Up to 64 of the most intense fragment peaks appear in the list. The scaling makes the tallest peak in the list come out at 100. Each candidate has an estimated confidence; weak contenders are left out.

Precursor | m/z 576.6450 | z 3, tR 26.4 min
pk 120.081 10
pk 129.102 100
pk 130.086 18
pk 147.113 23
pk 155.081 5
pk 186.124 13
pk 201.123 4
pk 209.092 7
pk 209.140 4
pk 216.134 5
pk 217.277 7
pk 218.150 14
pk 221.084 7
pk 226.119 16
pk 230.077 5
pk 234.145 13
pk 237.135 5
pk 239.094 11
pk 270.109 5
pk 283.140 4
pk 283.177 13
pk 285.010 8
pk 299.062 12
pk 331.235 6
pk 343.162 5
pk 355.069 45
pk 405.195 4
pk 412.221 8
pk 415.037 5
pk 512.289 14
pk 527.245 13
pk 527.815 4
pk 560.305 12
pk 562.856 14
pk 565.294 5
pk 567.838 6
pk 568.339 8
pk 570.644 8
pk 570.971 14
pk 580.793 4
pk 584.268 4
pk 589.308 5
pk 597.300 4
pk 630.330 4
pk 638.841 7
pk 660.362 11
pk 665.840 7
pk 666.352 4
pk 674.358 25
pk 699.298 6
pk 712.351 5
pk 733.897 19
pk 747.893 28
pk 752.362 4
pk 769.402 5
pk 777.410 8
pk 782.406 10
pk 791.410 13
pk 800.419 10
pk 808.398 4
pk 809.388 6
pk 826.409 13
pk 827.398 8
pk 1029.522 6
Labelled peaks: 120.081 imm(F), 129.102 y1-H2O, 130.086 y1-NH3, 147.113 y1, 216.134 y2-H2O, 234.145 y2, 570.644 parent-H2O(3+), 570.971 parent-NH3(3+), 580.793 b9-NH3(2+), 589.308 b9(2+), 630.330 b10-NH3(2+), 638.841 b10(2+), 665.840 b11-NH3(2+), 674.358 b11(2+), 747.893 b12(2+), 777.410 y13-H2O(2+), 782.406 b13-H2O(2+), 791.410 b13(2+)
Best hit: REVEQIHREVAFSK 90%
Modified residues: none; Mass error: +1.0 ppm; Taxon: Mus musculus; Neutral mass: 1726.913 Da; Residues the ladder does not order: R1-E9

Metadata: Species: Mus musculus. Sample conditions: strain: NRAS-mutated mouse melanoma cells; material: cultured melanoma cells; medium: HAM F-12 with 10% fetal bovine serum; extract: anti-ARAF immunoprecipitation, on-bead tryptic digest. The proteins had been digested by trypsin. The mass spectrometer used was Q Exactive HF-X, with HCD as the fragmentation method.